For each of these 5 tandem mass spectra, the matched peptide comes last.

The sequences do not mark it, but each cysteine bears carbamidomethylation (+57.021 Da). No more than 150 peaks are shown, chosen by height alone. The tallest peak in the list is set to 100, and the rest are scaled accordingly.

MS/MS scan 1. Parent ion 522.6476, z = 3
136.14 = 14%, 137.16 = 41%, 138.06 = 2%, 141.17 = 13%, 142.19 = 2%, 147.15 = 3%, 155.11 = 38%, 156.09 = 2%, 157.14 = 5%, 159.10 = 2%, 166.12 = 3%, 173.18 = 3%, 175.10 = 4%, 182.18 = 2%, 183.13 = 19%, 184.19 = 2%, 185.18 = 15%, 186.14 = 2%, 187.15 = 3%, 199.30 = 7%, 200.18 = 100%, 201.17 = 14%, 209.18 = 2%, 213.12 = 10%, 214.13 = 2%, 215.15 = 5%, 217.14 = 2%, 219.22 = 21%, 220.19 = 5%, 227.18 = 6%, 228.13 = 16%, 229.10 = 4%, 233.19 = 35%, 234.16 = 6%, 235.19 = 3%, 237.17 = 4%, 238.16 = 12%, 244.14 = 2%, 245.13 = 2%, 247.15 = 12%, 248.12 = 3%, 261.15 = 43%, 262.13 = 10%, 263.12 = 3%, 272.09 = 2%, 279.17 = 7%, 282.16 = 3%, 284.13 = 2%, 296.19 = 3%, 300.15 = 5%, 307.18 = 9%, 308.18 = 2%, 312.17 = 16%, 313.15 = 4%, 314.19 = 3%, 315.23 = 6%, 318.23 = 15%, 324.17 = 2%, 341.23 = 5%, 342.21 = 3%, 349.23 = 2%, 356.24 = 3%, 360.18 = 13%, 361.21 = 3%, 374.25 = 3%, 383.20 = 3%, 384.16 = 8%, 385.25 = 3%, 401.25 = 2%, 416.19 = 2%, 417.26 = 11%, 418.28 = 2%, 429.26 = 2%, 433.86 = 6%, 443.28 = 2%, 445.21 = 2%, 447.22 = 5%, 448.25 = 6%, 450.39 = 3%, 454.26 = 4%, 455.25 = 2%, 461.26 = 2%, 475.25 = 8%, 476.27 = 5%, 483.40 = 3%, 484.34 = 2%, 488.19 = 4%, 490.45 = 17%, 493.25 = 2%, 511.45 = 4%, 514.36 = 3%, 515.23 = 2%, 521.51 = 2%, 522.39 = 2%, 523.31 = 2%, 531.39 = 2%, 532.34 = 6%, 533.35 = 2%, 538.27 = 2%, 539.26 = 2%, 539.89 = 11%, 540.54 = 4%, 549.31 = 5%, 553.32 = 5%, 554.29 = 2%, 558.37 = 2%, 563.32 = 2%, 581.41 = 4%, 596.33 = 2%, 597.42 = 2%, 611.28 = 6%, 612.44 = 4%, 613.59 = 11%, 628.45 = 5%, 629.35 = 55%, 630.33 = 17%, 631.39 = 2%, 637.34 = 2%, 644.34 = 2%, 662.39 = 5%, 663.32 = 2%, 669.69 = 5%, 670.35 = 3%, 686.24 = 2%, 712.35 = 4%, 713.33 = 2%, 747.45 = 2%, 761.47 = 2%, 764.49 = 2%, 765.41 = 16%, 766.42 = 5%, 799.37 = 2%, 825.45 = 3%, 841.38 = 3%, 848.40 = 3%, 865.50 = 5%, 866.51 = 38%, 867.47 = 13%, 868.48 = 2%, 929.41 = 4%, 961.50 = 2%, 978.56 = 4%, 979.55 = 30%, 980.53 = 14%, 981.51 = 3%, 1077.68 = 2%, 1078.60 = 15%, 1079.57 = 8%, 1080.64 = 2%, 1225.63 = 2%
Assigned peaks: 136.14 = immonium Y, 137.16 = y1-H2O, 155.11 = y1, 200.18 = a2, 228.13 = b2, 300.15 = y2-H2O, 318.23 = y2, 341.23 = b3, 360.18 = y9+++, 383.20 = y6++, 417.26 = y3, 418.28 = y3 isotope, 488.19 = b4, 490.45 = y8++, 532.34 = y4, 533.35 = y4 isotope, 539.89 = y9++, 611.28 = y5-H2O, 613.59 = y10++, 629.35 = y5, 630.33 = y5 isotope, 765.41 = y6, 766.42 = y6 isotope, 866.51 = y7, 867.47 = y7 isotope, 979.55 = y8, 980.53 = y8 isotope, 1078.60 = y9, 1079.57 = y9 isotope, 1225.63 = y10
Suggested sequence: NILFVITK(+8)PDVYK(+8) (prob. 99%)
Theoretical neutral mass: 1564.9200 Da
Precursor error: +0.6 ppm
Matched intensity: 49%
Residues the ladder does not order: N1-I2

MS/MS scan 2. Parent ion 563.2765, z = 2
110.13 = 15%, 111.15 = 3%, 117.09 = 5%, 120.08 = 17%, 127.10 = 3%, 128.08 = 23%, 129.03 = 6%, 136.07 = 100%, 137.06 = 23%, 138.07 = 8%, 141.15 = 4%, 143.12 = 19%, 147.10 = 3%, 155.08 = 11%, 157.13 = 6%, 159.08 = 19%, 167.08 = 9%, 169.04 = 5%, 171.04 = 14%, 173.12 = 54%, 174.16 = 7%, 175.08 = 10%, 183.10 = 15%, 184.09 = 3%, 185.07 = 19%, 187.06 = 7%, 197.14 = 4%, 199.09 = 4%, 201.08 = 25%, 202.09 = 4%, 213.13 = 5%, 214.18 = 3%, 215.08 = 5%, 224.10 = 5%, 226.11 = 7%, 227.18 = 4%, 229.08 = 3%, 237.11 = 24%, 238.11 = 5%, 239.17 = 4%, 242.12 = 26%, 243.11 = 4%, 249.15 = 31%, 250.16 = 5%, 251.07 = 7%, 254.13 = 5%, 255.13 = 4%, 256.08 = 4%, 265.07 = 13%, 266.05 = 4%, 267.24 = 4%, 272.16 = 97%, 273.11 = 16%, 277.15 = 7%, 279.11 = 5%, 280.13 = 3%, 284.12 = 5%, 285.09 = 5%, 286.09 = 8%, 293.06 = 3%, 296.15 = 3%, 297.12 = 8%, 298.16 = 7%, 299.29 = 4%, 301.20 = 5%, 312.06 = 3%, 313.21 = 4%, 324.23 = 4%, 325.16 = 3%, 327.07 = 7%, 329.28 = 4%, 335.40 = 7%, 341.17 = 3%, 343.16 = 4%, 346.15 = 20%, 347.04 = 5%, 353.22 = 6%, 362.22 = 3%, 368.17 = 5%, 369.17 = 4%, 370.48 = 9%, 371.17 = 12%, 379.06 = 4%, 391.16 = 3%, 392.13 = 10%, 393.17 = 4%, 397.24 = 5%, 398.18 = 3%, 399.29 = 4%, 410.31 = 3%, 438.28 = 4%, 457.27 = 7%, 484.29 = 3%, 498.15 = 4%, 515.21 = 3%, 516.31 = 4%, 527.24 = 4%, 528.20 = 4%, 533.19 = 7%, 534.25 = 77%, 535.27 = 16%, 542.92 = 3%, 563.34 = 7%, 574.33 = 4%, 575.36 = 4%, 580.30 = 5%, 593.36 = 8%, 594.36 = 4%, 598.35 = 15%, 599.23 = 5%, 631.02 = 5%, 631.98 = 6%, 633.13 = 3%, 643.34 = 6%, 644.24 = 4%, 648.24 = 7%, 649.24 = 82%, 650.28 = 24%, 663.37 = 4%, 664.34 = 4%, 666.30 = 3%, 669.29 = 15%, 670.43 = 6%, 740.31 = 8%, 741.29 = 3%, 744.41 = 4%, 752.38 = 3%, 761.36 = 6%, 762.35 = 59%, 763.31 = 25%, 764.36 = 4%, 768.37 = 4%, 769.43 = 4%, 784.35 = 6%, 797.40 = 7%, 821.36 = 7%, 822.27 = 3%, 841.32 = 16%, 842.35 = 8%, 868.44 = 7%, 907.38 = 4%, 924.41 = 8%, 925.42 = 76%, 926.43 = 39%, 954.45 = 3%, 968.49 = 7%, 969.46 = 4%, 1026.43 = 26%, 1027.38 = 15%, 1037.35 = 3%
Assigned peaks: 136.07 = immonium Y, 167.08 = y1-H2O, 173.12 = a2, 183.10 = b2-H2O, 185.07 = y1, 201.08 = b2, 224.10 = y2-H2O, 242.12 = y2, 346.15 = b3-H2O, 371.17 = y3, 534.25 = y4, 535.27 = y4 isotope, 649.24 = y5, 650.28 = y5 isotope, 762.35 = y6, 763.31 = y6 isotope, 907.38 = y7-H2O, 925.42 = y7, 926.43 = y7 isotope, 1026.43 = y8, 1027.38 = y8 isotope
Suggested sequence: VTYIDYEGR(+10) (prob. 99%)
Theoretical neutral mass: 1124.5378 Da
Precursor error: +0.6 ppm
Matched intensity: 44%
Residues the ladder does not order: none

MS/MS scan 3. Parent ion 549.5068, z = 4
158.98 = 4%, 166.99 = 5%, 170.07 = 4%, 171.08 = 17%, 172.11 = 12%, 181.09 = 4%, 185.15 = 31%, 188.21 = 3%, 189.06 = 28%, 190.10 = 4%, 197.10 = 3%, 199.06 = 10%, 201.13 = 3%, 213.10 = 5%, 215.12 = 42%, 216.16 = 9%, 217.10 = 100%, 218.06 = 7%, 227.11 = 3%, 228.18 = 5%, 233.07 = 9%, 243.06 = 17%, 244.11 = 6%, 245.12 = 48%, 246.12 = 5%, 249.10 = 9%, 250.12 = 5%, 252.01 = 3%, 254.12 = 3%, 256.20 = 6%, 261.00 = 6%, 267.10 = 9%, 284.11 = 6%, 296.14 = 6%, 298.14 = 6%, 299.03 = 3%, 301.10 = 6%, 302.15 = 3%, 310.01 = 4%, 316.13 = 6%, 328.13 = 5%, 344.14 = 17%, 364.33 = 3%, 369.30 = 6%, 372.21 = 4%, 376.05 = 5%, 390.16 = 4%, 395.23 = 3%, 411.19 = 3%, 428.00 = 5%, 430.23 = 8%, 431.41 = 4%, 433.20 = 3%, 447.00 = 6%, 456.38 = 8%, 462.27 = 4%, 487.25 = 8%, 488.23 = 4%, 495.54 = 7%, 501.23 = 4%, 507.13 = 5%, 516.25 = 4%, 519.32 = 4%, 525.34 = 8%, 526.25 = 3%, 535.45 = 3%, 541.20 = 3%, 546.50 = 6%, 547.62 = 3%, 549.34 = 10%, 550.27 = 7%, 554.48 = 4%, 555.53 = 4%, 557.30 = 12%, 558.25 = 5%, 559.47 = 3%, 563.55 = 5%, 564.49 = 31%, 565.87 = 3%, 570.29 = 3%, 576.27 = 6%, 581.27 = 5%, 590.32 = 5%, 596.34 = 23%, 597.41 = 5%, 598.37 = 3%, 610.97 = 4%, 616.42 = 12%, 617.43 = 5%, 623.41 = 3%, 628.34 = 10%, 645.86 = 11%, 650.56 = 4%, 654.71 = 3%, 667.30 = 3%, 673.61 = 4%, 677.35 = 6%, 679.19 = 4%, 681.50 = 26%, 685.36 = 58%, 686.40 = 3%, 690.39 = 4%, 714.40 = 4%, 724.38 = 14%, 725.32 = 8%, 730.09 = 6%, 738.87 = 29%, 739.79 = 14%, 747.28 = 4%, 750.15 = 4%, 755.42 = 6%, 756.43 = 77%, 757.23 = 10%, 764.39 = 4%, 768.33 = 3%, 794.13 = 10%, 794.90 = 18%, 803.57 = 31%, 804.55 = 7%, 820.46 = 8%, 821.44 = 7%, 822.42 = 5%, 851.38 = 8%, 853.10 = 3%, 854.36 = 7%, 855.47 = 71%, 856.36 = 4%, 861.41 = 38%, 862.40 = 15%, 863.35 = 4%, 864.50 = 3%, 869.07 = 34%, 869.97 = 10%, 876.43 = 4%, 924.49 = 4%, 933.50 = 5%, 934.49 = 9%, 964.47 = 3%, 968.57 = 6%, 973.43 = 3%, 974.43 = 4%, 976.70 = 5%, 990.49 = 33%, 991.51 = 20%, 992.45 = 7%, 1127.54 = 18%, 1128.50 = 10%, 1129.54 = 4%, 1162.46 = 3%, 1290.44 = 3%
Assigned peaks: 185.15 = y1, 215.12 = a2, 243.06 = b2, 298.14 = y2, 411.19 = y3, 525.34 = y4, 526.25 = y4 isotope, 564.49 = y9++, 596.34 = y5, 597.41 = y5 isotope, 645.86 = y10++, 681.50 = y11++, 724.38 = y6, 725.32 = y6 isotope, 738.87 = y12++, 803.57 = y13++, 861.41 = y7, 862.40 = y7 isotope, 869.07 = y14++, 990.49 = y8, 991.51 = y8 isotope, 1127.54 = y9, 1128.50 = y9 isotope
Suggested sequence: LESEMEDAYHEHQANLLR(+10) (prob. 99%)
Theoretical neutral mass: 2193.9989 Da
Precursor error: -0.3 ppm
Matched intensity: 30%
Residues the ladder does not order: L1-E2, S3-E4

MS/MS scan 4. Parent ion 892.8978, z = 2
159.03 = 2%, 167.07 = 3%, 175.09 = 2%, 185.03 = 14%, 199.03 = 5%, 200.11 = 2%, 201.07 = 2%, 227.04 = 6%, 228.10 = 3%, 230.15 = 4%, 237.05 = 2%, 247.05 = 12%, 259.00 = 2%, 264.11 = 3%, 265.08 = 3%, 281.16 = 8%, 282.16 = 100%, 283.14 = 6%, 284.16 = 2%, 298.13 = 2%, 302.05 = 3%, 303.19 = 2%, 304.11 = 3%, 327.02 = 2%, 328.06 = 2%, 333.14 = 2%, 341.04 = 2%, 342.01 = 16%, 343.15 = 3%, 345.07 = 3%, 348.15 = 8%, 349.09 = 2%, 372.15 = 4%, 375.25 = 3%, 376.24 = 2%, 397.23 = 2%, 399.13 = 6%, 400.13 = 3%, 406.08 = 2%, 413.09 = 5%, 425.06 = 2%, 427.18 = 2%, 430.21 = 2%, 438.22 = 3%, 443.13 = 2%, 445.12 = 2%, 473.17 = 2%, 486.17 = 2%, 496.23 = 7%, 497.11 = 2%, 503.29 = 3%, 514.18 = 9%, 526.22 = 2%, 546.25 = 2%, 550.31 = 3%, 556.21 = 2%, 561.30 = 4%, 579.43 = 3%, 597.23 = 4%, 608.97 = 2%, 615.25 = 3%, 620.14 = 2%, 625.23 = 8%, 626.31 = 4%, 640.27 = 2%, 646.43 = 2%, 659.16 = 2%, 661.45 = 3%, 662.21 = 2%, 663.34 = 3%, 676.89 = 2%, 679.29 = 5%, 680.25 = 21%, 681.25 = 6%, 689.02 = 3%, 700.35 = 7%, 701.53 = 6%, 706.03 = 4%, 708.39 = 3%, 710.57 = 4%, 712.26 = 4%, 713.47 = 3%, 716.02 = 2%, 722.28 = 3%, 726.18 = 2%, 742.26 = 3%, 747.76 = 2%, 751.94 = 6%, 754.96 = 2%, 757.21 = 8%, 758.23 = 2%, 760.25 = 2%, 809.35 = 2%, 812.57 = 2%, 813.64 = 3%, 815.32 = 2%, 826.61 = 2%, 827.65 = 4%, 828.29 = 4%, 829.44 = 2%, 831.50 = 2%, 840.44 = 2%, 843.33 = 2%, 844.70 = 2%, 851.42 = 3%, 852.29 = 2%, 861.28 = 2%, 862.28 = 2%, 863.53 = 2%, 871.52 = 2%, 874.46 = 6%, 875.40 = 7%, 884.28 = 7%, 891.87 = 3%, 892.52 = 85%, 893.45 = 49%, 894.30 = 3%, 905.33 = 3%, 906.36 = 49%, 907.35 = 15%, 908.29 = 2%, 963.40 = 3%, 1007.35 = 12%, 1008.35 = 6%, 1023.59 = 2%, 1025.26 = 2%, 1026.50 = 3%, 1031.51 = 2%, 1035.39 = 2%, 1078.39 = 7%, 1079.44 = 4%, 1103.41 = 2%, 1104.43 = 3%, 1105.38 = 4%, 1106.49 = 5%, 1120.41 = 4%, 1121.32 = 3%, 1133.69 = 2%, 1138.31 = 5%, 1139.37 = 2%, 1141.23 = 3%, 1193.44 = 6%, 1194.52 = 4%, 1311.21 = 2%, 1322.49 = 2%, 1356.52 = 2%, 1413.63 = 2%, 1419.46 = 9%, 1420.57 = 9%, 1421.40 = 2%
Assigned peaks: 167.07 = y1-H2O, 185.03 = y1, 237.05 = a2, 247.05 = b2-H2O, 264.11 = y2-H2O, 282.16 = y2, 348.15 = b3-H2O, 397.23 = y3, 526.22 = y4, 679.29 = a6, 680.25 = y6, 681.25 = y6 isotope, 760.25 = b7-H2O, 861.28 = b8-H2O, 906.36 = y8, 907.35 = y8 isotope, 1007.35 = y9, 1008.35 = y9 isotope, 1078.39 = y10, 1079.44 = y10 isotope, 1105.38 = b10, 1193.44 = y11, 1194.52 = y11 isotope, 1322.49 = y12, 1419.46 = y13, 1420.57 = y13 isotope
Suggested sequence: YTTPEDATPEPGEDPR(+10) (prob. 99%)
Theoretical neutral mass: 1783.7776 Da
Precursor error: +1.9 ppm
Matched intensity: 37%
Residues the ladder does not order: Y1-T3, P9-E10, P11-G12

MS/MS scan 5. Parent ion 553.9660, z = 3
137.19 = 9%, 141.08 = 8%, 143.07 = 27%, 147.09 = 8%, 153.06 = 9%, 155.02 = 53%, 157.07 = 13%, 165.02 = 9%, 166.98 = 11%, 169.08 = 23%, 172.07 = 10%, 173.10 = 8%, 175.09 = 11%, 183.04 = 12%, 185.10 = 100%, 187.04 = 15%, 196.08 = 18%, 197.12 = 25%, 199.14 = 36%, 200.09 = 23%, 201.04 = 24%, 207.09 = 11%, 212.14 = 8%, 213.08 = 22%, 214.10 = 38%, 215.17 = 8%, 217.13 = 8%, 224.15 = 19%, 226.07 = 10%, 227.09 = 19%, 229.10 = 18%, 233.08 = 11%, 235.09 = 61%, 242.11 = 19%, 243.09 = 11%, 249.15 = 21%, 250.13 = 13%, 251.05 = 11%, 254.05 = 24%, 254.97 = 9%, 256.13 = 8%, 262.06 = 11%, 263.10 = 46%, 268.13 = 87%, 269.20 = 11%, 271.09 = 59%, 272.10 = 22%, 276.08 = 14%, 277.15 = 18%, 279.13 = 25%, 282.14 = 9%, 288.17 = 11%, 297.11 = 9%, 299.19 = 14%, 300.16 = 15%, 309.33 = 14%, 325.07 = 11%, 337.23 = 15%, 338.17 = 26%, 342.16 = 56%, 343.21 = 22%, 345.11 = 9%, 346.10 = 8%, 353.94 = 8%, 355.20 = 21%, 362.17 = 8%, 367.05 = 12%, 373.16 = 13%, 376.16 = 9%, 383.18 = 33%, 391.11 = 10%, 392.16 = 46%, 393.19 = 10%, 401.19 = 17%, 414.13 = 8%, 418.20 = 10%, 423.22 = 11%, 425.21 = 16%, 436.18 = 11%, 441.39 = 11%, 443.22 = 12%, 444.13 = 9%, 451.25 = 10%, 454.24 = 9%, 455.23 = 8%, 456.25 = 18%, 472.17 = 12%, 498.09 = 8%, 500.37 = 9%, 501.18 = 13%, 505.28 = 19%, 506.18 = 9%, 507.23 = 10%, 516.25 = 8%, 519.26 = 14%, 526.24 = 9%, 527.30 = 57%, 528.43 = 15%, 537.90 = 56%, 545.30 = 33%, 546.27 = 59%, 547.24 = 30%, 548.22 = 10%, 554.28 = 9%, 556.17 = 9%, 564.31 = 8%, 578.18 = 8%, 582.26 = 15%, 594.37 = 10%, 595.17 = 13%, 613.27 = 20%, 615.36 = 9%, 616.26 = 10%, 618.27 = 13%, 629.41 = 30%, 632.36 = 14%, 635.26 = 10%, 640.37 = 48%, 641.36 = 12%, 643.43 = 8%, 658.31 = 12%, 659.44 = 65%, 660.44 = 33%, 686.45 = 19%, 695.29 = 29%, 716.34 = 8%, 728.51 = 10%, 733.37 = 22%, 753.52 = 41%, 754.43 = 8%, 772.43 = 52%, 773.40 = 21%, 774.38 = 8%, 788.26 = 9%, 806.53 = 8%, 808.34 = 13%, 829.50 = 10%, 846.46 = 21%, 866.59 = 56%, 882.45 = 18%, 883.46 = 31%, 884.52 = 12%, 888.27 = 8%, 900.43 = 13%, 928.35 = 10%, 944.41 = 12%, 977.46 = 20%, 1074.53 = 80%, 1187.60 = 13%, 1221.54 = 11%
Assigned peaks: 143.07 = b2, 155.02 = y1, 254.05 = b3-NH3, 268.13 = y2, 271.09 = b3, 325.07 = b4-NH3, 342.16 = b4, 383.18 = y3, 501.18 = b10++, 526.24 = b6, 546.27 = y4, 613.27 = b7, 659.44 = y5, 660.44 = y5 isotope, 695.29 = y12++, 753.52 = b14++, 772.43 = y6, 773.40 = y6 isotope, 888.27 = b9, 900.43 = y7, 1221.54 = y10
Suggested sequence: AAQAPSSFQLLYDLK(+8) (prob. 99%)
Theoretical neutral mass: 1658.8759 Da
Precursor error: +0.2 ppm
Matched intensity: 25%
Residues the ladder does not order: none

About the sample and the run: This sample is of Homo sapiens origin. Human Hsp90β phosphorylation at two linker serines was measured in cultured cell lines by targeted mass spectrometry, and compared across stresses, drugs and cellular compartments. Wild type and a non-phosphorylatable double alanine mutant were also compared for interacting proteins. The measurements were made on Orbitrap Fusion. Fragment tolerance: 0.5 m/z.